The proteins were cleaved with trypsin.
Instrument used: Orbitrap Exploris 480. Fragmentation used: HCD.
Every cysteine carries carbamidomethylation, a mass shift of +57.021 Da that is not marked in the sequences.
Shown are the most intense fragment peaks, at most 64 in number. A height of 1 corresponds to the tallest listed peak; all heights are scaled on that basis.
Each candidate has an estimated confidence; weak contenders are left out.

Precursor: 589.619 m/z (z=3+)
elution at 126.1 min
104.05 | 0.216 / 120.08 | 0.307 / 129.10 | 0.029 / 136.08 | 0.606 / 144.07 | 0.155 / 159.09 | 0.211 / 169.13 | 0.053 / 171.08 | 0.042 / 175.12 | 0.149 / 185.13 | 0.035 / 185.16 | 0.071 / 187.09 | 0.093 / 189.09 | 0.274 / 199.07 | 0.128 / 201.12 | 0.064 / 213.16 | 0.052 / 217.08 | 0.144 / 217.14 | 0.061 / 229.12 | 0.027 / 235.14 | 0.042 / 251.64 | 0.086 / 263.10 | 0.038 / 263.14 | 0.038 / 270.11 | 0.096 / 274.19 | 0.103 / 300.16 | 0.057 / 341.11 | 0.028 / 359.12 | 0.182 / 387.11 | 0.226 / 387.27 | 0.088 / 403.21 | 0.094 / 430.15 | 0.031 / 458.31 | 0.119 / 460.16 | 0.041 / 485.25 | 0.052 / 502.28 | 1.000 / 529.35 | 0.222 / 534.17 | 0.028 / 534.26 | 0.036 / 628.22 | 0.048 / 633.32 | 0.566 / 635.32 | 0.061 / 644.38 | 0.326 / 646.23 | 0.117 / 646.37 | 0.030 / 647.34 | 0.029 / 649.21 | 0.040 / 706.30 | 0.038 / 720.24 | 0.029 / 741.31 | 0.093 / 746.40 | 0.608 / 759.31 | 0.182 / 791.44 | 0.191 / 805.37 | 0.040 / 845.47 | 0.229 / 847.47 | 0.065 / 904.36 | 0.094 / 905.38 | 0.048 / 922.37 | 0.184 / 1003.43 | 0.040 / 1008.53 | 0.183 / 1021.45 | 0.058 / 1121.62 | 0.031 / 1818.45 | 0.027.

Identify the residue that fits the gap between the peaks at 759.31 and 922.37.
The separation is 163.06, consistent with tyrosine (Y) at residue mass 163.06.

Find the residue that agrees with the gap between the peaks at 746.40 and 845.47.
Spacing 99.07 -> valine (V), residue mass 99.07.

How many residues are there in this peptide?
Peptide length = 16 residues.

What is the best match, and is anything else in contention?
DTAGDDALYVLMPMRV
How sure: 0.99

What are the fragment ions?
[(274.19, "y2"), (502.28, "y4"), (251.64, "y4++"), (633.32, "y5"), (746.40, "y6"), (845.47, "y7"), (1008.53, "y8"), (1121.62, "y9"), (217.08, "b2"), (460.16, "b5"), (646.23, "b7"), (759.31, "b8"), (922.37, "b9"), (1021.45, "b10"), (485.25, "y4-NH3"), (199.07, "b2-H2O"), (270.11, "b3-H2O"), (628.22, "b7-H2O"), (741.31, "b8-H2O"), (904.36, "b9-H2O"), (1003.43, "b10-H2O"), (189.09, "a2"), (185.13, "internal AL"), (185.16, "internal VL-CO"), (213.16, "internal VL"), (235.14, "internal YV-CO"), (263.14, "internal YV"), (300.16, "internal DAL"), (359.12, "internal AGDD"), (104.05, "imm. M"), (136.08, "imm. Y")]

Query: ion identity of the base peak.
The peak at m/z 502.28 comes from y4, that is, the last 4 residues (PMRV), charge 1+.